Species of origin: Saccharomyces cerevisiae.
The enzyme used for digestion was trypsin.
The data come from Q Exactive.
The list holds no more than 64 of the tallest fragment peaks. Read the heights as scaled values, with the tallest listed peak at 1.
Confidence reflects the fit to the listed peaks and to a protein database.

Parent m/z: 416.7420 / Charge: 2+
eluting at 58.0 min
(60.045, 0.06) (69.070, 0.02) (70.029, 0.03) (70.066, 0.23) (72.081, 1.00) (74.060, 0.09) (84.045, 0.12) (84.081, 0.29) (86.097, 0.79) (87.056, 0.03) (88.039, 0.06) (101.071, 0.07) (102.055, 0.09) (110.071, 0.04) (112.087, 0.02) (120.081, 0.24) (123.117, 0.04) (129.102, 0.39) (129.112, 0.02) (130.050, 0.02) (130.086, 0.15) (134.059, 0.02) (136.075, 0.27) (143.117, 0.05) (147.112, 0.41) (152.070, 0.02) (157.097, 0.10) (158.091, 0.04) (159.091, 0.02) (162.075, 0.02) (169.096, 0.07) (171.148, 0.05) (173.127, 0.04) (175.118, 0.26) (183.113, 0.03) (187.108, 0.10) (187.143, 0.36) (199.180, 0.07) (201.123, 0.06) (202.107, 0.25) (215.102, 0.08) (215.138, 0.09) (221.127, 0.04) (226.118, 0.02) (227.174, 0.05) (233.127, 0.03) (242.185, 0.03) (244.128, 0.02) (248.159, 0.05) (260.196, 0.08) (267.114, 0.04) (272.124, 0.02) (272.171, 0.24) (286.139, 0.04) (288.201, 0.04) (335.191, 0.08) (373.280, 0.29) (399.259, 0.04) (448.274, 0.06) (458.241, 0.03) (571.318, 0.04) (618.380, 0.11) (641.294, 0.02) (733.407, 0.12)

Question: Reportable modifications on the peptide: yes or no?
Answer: Nope.

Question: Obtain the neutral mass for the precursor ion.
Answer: The value is 831.469 Da, the product of (m/z − 1.00728) and 2.

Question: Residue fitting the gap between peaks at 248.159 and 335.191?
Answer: Gap 87.032: serine (S), residue mass 87.032.

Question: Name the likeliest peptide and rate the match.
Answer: VDGLLSTK
Posterior probability: 99%
Not ruled out: none

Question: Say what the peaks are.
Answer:
72.081  V immonium
86.097  L/I immonium
147.112  y1
129.102  y1-H2O
84.081  K-NH3 immonium
130.086  y1-NH3
733.407  y7
618.380  y6
187.108  a2
74.060  T immonium
335.191  y3
215.102  b2
60.045  S immonium
88.039  D immonium
448.274  y4
248.159  y2
286.139  int. DGL
244.128  a3
272.124  b3

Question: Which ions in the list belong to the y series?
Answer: y1, y2, y3, y4, y6 and y7.

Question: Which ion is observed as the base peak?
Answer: m/z 72.081 is assigned as V immonium, that is, the immonium ion of valine.

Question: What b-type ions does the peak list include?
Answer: b2 and b3.

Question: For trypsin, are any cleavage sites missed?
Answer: Zero.